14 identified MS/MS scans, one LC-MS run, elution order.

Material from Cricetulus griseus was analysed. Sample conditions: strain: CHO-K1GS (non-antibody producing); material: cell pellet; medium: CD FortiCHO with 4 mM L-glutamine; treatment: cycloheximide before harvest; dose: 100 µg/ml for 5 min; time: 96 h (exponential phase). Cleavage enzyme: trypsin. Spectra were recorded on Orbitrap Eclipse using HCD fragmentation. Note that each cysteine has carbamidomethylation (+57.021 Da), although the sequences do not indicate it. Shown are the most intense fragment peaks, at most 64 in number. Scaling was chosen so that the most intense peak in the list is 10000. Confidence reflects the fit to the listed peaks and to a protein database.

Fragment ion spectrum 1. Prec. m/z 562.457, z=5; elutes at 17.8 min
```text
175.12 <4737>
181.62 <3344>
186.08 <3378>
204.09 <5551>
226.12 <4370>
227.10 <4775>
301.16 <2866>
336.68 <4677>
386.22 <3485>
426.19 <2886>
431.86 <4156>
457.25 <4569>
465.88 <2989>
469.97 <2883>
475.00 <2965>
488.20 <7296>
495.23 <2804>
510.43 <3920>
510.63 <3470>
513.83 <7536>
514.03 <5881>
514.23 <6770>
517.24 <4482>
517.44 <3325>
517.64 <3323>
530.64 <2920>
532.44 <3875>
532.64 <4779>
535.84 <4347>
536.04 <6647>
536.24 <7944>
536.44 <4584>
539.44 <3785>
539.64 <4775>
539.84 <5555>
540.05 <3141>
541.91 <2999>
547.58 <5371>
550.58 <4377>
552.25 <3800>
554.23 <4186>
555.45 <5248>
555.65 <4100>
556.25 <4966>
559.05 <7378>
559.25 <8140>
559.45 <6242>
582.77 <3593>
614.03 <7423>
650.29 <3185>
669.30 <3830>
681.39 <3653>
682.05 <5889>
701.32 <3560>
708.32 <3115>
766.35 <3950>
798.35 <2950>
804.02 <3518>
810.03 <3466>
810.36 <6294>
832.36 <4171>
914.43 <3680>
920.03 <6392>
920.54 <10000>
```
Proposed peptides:
1. KEDDSHTTLHETTATAHTYSSNHQP, 0.90
Elemental formula: C116H174N36O46
Bonds covered: 8 of 24
Observed mass: 2807.249 Da
What each peak is: 495.23 (y4+) | 669.30 (y6+) | 832.36 (y7+) | 488.20 (b4+) | 514.23 (b9++) | 582.77 (b10++) | 431.86 (b11+++) | 810.03 (b22+++) | 226.12 (y2-H2O+) | 227.10 (y2-NH3+) | 559.05 (precursor-NH3^5) | 559.25 (precursor-NH3^5 13C) | 559.45 (precursor-NH3^5 13C2) | 810.36 (b22+++ 13C)

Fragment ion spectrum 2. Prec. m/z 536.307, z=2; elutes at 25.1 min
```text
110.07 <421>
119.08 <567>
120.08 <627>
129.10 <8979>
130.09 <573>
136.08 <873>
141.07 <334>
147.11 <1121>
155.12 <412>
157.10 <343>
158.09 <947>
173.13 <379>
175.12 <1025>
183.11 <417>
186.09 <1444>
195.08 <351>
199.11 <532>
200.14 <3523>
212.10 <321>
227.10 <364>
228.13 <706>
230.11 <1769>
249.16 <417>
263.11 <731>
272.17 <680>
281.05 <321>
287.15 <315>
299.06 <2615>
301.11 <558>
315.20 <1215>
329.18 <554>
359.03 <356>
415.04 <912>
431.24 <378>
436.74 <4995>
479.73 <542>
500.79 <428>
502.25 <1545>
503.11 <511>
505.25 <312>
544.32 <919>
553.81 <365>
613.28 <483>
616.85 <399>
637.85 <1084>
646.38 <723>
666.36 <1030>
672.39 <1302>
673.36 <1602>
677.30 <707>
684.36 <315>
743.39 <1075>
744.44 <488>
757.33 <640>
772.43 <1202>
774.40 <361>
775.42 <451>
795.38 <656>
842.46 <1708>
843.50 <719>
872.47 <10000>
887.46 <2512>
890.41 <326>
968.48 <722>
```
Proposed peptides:
1. AKPESELGLK, 0.99
Elemental formula: C47H82N12O16
Bonds covered: 5 of 9
Observed mass: 1070.599 Da
What each peak is: 147.11 (y1+) | 646.38 (y6+) | 775.42 (y7+) | 872.47 (y8+) | 436.74 (y8++) | 500.79 (y9++) | 200.14 (b2+) | 129.10 (y1-H2O+) | 130.09 (y1-NH3+) | 183.11 (b2-NH3+) | 613.28 (internal PESELG)

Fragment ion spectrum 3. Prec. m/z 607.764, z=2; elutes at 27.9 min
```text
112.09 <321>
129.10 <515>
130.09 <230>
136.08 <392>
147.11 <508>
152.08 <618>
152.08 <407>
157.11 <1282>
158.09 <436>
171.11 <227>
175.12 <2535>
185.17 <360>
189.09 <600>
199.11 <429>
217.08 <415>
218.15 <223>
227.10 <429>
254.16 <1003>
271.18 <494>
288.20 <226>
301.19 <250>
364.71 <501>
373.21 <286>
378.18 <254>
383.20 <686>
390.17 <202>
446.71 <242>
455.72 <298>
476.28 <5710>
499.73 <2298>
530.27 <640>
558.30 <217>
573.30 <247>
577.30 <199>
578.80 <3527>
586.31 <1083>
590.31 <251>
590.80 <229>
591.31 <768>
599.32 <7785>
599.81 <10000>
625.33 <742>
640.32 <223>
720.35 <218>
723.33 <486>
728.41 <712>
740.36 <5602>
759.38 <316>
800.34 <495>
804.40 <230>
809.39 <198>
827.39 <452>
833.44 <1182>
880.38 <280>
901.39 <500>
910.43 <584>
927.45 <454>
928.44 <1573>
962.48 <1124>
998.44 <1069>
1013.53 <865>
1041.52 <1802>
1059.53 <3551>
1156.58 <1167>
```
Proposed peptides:
1. SEPTCYVACK, 0.90
Elemental formula: C50H79N13O18S2
Bonds covered: 6 of 9
Observed mass: 1213.513 Da
What each peak is: 147.11 (y1+) | 378.18 (y3+) | 640.32 (y5+) | 800.34 (y6+) | 901.39 (y7+) | 998.44 (y8+) | 499.73 (y8++) | 217.08 (b2+) | 129.10 (y1-H2O+) | 130.09 (y1-NH3+) | 189.09 (a2+) | 136.08 (imm(Y))

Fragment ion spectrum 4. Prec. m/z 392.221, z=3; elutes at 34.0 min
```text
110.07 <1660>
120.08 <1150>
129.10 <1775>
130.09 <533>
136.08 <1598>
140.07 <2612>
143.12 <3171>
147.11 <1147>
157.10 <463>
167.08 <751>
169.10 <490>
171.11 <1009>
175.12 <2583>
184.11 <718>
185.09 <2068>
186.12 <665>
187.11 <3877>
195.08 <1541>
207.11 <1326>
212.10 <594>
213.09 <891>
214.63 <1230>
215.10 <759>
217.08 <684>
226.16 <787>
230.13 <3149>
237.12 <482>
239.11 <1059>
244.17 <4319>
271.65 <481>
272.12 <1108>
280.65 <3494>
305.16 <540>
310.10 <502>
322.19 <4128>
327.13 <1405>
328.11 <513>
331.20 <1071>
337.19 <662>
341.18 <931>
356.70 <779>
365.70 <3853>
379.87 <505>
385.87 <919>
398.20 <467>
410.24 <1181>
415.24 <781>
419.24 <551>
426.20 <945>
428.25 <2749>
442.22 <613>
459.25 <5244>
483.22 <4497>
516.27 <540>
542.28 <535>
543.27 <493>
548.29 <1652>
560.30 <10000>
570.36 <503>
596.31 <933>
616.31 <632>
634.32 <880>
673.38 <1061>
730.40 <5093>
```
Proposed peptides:
1. FKAEASLPSPK, 0.90
Elemental formula: C54H87N13O16
Bonds covered: 5 of 10
Observed mass: 1173.641 Da
What each peak is: 147.11 (y1+) | 244.17 (y2+) | 331.20 (y3+) | 428.25 (y4+) | 214.63 (y4++) | 634.32 (b6+) | 129.10 (y1-H2O+) | 130.09 (y1-NH3+) | 226.16 (y2-H2O+) | 157.10 (y3-H2O++) | 410.24 (y4-H2O+) | 616.31 (b6-H2O+) | 120.08 (imm(F))
Probable second peptide in the scan: QTDVGITHFR, charge 3, m/z 391.87; its peaks: 175.12 (y1+) | 322.19 (y2+) | 459.25 (y3+) | 560.30 (y4+) | 673.38 (y5+) | 730.40 (y6+)

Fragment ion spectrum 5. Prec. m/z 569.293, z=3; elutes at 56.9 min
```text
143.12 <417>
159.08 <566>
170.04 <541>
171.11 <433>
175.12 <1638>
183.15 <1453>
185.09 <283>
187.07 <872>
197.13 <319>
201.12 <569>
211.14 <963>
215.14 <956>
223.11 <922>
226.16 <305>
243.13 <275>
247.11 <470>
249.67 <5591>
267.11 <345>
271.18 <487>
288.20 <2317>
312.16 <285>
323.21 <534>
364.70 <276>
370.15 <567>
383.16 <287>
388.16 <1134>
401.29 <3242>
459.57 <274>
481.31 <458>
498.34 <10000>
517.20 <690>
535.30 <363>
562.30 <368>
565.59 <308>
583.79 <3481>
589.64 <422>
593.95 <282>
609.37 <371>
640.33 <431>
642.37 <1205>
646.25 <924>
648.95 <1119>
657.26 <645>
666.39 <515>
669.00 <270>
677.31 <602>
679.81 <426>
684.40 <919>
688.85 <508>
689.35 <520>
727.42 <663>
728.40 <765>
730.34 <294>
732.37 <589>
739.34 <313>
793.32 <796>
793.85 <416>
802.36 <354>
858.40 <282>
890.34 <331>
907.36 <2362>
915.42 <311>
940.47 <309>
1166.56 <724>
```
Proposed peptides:
1. ELSPLPECYLSNKR, 0.90
Elemental formula: C74H120N20O24S
Bonds covered: 6 of 13
Taxon: Cricetulus griseus
Observed mass: 1704.857 Da
What each peak is: 175.12 (y1+) | 940.47 (y7+) | 1166.56 (y9+) | 583.79 (y9++) | 640.33 (y10++) | 688.85 (y11++) | 459.57 (y11+++) | 732.37 (y12++) | 243.13 (b2+) | 312.16 (b3-H2O+) | 215.14 (a2+) | 689.35 (y11++ 13C)

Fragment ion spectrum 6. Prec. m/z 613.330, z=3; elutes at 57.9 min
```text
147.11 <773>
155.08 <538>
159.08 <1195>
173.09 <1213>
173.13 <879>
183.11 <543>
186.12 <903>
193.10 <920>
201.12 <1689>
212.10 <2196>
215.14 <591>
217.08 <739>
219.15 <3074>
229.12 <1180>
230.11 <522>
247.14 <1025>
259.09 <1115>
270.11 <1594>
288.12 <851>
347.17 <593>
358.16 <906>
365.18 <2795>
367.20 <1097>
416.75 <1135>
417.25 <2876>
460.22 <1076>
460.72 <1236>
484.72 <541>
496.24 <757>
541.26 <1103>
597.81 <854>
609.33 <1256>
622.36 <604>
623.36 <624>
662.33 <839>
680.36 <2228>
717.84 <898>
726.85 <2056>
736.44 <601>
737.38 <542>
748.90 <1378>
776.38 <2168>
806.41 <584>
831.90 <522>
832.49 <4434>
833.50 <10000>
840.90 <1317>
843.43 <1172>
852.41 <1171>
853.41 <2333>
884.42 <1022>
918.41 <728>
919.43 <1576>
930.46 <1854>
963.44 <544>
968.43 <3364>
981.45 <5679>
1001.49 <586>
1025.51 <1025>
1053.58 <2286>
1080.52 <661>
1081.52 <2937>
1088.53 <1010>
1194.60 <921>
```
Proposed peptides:
1. GKLPGPTVSASYALEYGK, 0.90
Elemental formula: C84H132N20O26
Bonds covered: 10 of 17
Observed mass: 1836.968 Da
What each peak is: 147.11 (y1+) | 367.20 (y3+) | 496.24 (y4+) | 609.33 (y5+) | 680.36 (y6+) | 843.43 (y7+) | 930.46 (y8+) | 1001.49 (y9+) | 1088.53 (y10+) | 186.12 (b2+)
Probable second peptide in the scan: ASEVEEILDGNDEKYK, charge 3, m/z 613.63; its peaks: 159.08 (b2+) | 288.12 (b3+) | 853.41 (y7+) | 968.43 (y8+) | 1081.52 (y9+) | 1194.60 (y10+)

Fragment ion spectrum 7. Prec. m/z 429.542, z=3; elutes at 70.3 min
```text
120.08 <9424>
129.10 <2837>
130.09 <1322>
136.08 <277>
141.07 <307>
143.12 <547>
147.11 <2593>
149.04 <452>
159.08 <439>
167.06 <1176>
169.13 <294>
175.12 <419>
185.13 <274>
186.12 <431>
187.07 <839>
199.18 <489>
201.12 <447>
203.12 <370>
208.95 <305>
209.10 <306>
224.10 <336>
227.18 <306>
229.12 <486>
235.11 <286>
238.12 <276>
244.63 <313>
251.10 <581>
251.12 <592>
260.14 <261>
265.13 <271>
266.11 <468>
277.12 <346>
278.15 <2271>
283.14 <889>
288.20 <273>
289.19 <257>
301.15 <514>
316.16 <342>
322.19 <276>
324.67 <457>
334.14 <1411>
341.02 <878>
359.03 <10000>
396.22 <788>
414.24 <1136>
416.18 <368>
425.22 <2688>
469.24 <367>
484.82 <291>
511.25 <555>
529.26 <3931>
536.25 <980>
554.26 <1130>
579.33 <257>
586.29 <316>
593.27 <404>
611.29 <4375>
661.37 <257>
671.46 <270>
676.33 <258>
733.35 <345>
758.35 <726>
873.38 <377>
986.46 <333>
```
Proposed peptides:
1. DGKLDFGEFMK, 0.99
Elemental formula: C58H87N13O18S
Bonds covered: 8 of 10
Observed mass: 1285.604 Da
What each peak is: 147.11 (y1+) | 278.15 (y2+) | 425.22 (y3+) | 554.26 (y4+) | 611.29 (y5+) | 758.35 (y6+) | 873.38 (y7+) | 986.46 (y8+) | 301.15 (b3+) | 414.24 (b4+) | 529.26 (b5+) | 265.13 (b5++) | 676.33 (b6+) | 733.35 (b7+) | 129.10 (y1-H2O+) | 130.09 (y1-NH3+) | 260.14 (y2-H2O+) | 536.25 (y4-H2O+) | 593.27 (y5-H2O+) | 283.14 (b3-H2O+) | 396.22 (b4-H2O+) | 511.25 (b5-H2O+) | 159.08 (internal GE-CO) | 186.12 (internal GK) | 187.07 (internal GE) | 201.12 (internal LD-CO) | 229.12 (internal LD) | 277.12 (internal EF) | 334.14 (internal FGE) | 120.08 (imm(F))

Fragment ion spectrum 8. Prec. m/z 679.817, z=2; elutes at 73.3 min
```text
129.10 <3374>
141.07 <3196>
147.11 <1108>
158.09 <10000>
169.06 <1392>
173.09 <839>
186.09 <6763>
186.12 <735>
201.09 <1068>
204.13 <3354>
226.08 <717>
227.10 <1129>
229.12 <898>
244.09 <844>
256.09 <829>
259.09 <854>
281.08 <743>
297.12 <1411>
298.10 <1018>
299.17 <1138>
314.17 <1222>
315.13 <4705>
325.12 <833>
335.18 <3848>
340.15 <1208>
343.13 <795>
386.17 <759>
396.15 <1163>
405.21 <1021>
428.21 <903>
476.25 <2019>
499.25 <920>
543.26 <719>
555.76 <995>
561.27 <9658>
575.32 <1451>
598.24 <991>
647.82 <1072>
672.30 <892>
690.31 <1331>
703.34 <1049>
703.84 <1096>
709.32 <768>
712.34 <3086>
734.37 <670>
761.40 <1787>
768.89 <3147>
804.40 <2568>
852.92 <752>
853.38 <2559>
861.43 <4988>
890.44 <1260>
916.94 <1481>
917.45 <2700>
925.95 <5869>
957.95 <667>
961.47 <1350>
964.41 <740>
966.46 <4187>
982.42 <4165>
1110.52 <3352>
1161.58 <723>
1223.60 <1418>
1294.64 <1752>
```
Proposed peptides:
1. (-17.03)-QEVEEWVASGNK, 0.85
Elemental formula: C59H87N15O22
Bonds covered: 7 of 11
Observed mass: 1357.619 Da
What each peak is: 147.11 (y1+) | 405.21 (y4+) | 476.25 (y5+) | 575.32 (y6+) | 761.40 (y7+) | 890.44 (y8+) | 340.15 (b3+) | 598.24 (b5+) | 129.10 (y1-H2O+)
Probable second peptide in the scan: NAENAIEALKEYEPEMGK, charge 3, m/z 679.33; its peaks: 186.09 (b2+) | 204.13 (y2+) | 315.13 (b3+) | 335.18 (y3+) | 561.27 (y5+) | 690.31 (y6+) | 853.38 (y7+) | 982.42 (y8+) | 1110.52 (y9+) | 1223.60 (y10+) | 1294.64 (y11+)

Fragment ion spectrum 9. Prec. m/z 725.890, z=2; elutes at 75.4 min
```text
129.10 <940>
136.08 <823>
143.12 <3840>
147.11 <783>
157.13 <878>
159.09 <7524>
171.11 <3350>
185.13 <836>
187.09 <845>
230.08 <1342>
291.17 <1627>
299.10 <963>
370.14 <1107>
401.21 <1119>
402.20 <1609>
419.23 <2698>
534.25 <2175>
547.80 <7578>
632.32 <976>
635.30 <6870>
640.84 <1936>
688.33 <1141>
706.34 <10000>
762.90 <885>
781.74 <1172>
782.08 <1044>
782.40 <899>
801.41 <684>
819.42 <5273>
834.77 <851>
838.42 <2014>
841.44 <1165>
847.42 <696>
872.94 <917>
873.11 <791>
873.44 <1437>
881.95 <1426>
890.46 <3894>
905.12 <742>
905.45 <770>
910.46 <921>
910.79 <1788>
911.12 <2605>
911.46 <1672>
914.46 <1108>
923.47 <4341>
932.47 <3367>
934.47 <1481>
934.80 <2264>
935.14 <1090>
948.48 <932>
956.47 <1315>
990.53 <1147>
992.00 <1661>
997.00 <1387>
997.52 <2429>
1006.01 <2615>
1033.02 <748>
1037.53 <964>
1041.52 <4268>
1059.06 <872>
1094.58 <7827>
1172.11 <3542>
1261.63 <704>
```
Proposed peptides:
1. GLWPGVEDLSLHK, 0.90
Elemental formula: C67H103N17O19
Bonds covered: 4 of 12
Observed mass: 1449.765 Da
What each peak is: 147.11 (y1+) | 841.44 (y7+) | 1094.58 (y10+) | 547.80 (y10++) | 640.84 (y11++) | 171.11 (b2+) | 129.10 (y1-H2O+) | 632.32 (y11-NH3++) | 143.12 (a2+) | 159.09 (imm(W))
Probable second peptide in the scan: VANDSAPEHALRPGFLSTFALATDQGSK, charge 4, m/z 725.87; its peaks: 291.17 (y3+) | 419.23 (y4+) | 534.25 (y5+) | 635.30 (y6+) | 706.34 (y7+) | 819.42 (y8+) | 890.46 (y9+) | 1037.53 (y10+) | 1261.63 (b12+)

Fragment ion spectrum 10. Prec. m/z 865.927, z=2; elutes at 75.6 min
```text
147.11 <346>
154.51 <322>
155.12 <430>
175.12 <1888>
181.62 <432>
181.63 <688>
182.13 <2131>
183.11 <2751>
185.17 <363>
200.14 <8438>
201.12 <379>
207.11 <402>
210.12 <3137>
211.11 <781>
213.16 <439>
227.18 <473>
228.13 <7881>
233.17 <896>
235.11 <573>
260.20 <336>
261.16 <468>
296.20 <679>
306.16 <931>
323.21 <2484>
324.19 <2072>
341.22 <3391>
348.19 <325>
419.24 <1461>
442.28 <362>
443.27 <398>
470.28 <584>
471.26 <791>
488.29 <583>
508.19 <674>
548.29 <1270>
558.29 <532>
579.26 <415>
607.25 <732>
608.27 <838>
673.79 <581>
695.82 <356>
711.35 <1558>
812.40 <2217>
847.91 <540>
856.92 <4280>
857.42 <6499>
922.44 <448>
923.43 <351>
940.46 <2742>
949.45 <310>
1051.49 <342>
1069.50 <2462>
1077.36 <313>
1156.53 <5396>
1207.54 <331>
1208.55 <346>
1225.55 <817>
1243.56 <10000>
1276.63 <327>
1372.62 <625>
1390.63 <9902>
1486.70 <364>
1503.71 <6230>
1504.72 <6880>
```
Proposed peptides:
1. QVIFSSEQTYELMR, 0.99
Elemental formula: C76H119N19O25S
Bonds covered: 12 of 13
Taxon: Cricetulus griseus
Observed mass: 1729.839 Da
What each peak is: 175.12 (y1+) | 306.16 (y2+) | 419.24 (y3+) | 548.29 (y4+) | 711.35 (y5+) | 812.40 (y6+) | 940.46 (y7+) | 1069.50 (y8+) | 1156.53 (y9+) | 1243.56 (y10+) | 1390.63 (y11+) | 695.82 (y11++) | 1503.71 (y12+) | 228.13 (b2+) | 341.22 (b3+) | 488.29 (b4+) | 922.44 (y7-H2O+) | 923.43 (y7-NH3+) | 1051.49 (y8-H2O+) | 1225.55 (y10-H2O+) | 1372.62 (y11-H2O+) | 210.12 (b2-H2O+) | 211.11 (b2-NH3+) | 323.21 (b3-H2O+) | 324.19 (b3-NH3+) | 470.28 (b4-H2O+) | 471.26 (b4-NH3+) | 558.29 (b5-NH3+) | 200.14 (a2+) | 856.92 (precursor-H2O++) | 185.17 (internal VI-CO) | 207.11 (internal FS-CO) | 213.16 (internal VI) | 233.17 (internal IF-CO) | 235.11 (internal FS) | 261.16 (internal IF) | 348.19 (internal IFS) | 857.42 (precursor-H2O++ 13C) | 1504.72 (y12+ 13C)

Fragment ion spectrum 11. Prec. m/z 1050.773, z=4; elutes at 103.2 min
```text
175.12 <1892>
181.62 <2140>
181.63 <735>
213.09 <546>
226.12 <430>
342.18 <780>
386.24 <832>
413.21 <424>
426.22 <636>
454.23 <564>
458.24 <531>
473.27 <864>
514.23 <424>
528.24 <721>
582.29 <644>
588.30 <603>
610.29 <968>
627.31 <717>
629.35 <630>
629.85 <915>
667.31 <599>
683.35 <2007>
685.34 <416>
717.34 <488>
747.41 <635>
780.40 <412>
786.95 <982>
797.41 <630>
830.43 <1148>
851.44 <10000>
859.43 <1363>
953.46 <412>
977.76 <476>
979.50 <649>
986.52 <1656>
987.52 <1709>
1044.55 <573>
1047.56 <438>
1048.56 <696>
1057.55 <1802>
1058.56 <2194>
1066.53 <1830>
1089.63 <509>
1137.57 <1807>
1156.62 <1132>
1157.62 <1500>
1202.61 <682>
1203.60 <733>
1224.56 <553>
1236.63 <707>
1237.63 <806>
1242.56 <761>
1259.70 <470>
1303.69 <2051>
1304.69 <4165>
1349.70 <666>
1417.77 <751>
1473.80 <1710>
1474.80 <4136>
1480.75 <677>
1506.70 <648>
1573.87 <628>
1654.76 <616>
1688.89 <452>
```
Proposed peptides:
1. YTLSYTSGPQGSPLSDPDIQITGNNIMLVASQPAPQGPER, 0.90
Elemental formula: C182H287N49O63S
Bonds covered: 11 of 39
Observed mass: 4199.063 Da
What each peak is: 175.12 (y1+) | 458.24 (y4+) | 683.35 (y6+) | 342.18 (y6++) | 851.44 (y8+) | 426.22 (y8++) | 979.50 (y9+) | 1066.53 (y10+) | 1137.57 (y11+) | 1236.63 (y12+) | 1480.75 (y14+) | 1242.56 (b12+) | 1654.76 (b16+) | 610.29 (b5-H2O+) | 1224.56 (b12-H2O+) | 413.21 (internal PLSD) | 454.23 (internal PDIQ) | 1237.63 (y12+ 13C)
Probable second peptide in the scan: LAGGNDVGIFVAGVLEDSPAAK, charge 2, m/z 1050.56; its peaks: 386.24 (y4+) | 473.27 (y5+) | 528.24 (b6+) | 588.30 (y6+) | 627.31 (b7+) | 717.34 (y7+) | 797.41 (b9+) | 830.43 (y8+) | 986.52 (y10+) | 1057.55 (y11+) | 1156.62 (y12+) | 1303.69 (y13+) | 1473.80 (y15+)

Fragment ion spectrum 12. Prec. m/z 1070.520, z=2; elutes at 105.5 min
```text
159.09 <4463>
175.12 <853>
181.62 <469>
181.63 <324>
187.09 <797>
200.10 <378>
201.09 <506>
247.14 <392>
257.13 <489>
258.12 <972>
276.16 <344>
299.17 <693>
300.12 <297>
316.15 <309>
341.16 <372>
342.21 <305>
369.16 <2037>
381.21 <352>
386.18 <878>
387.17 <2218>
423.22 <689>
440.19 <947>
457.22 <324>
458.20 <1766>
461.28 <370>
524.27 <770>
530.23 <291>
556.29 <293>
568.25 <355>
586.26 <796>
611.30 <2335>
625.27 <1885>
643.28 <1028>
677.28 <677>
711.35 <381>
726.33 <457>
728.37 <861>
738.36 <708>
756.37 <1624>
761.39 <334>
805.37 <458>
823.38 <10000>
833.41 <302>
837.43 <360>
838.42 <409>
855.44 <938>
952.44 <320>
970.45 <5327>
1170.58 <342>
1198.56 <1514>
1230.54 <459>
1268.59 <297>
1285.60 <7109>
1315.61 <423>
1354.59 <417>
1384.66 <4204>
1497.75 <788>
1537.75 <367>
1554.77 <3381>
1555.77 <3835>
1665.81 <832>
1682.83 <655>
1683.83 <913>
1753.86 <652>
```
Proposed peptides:
1. EAWAQGLVSEVFPDSTFEK, 0.99
Elemental formula: C98H142N22O32
Bonds covered: 15 of 18
Observed mass: 2139.025 Da
What each peak is: 276.16 (y2+) | 423.22 (y3+) | 524.27 (y4+) | 611.30 (y5+) | 726.33 (y6+) | 823.38 (y7+) | 970.45 (y8+) | 1198.56 (y10+) | 1285.60 (y11+) | 1384.66 (y12+) | 1497.75 (y13+) | 1554.77 (y14+) | 1682.83 (y15+) | 1753.86 (y16+) | 201.09 (b2+) | 387.17 (b3+) | 458.20 (b4+) | 586.26 (b5+) | 643.28 (b6+) | 756.37 (b7+) | 855.44 (b8+) | 1170.58 (b11+) | 805.37 (y7-H2O+) | 952.44 (y8-H2O+) | 1537.75 (y14-NH3+) | 1665.81 (y15-NH3+) | 369.16 (b3-H2O+) | 440.19 (b4-H2O+) | 568.25 (b5-H2O+) | 625.27 (b6-H2O+) | 738.36 (b7-H2O+) | 837.43 (b8-H2O+) | 728.37 (a7+) | 200.10 (internal AQ) | 247.14 (internal VF) | 257.13 (internal AQG) | 258.12 (internal AW) | 299.17 (internal QGL) | 300.12 (internal PDS) | 316.15 (internal VSE) | 386.18 (internal WAQ) | 457.22 (internal AWAQ) | 677.28 (internal PDSTFE) | 159.09 (imm(W)) | 1555.77 (y14+ 13C) | 1683.83 (y15+ 13C)

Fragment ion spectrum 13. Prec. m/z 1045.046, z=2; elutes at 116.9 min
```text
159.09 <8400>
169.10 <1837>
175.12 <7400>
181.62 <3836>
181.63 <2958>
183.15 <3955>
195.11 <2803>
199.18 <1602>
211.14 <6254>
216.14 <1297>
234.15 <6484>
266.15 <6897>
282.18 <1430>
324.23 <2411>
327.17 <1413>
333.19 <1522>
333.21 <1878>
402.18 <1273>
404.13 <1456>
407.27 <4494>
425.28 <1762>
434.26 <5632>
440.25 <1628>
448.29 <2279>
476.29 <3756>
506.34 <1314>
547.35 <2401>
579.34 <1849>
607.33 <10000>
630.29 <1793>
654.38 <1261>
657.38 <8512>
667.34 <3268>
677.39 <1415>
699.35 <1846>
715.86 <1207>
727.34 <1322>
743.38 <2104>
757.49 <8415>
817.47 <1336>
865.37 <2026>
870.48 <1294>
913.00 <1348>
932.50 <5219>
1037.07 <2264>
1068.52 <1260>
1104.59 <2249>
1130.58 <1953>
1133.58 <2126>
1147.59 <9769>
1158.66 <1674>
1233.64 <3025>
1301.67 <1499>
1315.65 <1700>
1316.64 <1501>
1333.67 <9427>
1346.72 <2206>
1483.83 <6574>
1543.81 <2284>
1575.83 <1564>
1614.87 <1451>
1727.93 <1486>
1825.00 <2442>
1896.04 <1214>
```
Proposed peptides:
1. LLCGADLLESFNVPNLWK, 0.90
Elemental formula: C96H149N23O27S
Bonds covered: 8 of 17
Taxon: Cricetulus griseus
Observed mass: 2088.077 Da
What each peak is: 333.19 (y2+) | 657.38 (y5+) | 870.48 (y7+) | 1104.59 (y9+) | 1233.64 (y10+) | 1346.72 (y11+) | 630.29 (b6+) | 743.38 (b7+) | 1333.67 (b12+) | 1315.65 (b12-H2O+) | 1316.64 (b12-NH3+) | 199.18 (a2+) | 402.18 (internal LCGA) | 404.13 (internal CGAD) | 159.09 (imm(W))

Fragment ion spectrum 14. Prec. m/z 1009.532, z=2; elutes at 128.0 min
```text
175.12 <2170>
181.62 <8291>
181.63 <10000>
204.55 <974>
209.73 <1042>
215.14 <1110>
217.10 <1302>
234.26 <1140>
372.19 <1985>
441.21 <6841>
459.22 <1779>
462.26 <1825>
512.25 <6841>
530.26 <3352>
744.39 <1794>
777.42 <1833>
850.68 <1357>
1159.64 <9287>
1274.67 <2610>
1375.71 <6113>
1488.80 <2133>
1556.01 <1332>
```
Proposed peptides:
1. (-17.03)-QLFSALTDPSVVIMADSLK, 0.90
Elemental formula: C91H148N20O29S
Bonds covered: 8 of 18
Observed mass: 2017.049 Da
What each peak is: 462.26 (y4+) | 777.42 (y7+) | 1159.64 (y11+) | 1274.67 (y12+) | 1375.71 (y13+) | 1488.80 (y14+) | 372.19 (b3+) | 459.22 (b4+) | 530.26 (b5+) | 744.39 (b7+) | 441.21 (b4-H2O+) | 512.25 (b5-H2O+) | 215.14 (internal LT)